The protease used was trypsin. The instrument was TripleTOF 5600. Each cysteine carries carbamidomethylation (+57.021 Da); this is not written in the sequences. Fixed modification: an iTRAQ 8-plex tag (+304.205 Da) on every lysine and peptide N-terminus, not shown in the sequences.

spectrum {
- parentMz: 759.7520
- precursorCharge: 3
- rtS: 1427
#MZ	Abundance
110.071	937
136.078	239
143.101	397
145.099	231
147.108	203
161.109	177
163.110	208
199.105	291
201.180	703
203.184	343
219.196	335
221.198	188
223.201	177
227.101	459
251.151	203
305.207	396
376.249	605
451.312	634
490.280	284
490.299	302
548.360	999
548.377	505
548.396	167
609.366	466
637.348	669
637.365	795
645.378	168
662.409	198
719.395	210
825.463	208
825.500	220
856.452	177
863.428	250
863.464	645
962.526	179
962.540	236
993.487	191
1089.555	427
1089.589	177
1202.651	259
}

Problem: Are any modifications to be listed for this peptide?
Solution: No, nothing to report.

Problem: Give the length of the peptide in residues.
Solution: Its length is 15 residues.

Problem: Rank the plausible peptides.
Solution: AGGFPEPELIHYNPK, confident

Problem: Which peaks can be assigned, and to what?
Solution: 451.312 -> y1 +K, 548.377 -> y2 +P, 662.409 -> y3 +N, 825.463 -> y4 +Y, 962.540 -> y5 +H, 376.249 -> b1 +A, 490.299 -> b3 +GG, 637.365 -> b4 +F, 863.464 -> b6 +PE, 1089.555 -> b8 +PE, 1202.651 -> b9 +L, 645.378 -> y3-NH3, 856.452 -> b13-H2O 2+, 609.366 -> a4, 251.151 -> internal IH, 110.071 -> H immonium, 136.078 -> Y immonium

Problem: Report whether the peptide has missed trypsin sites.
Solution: None.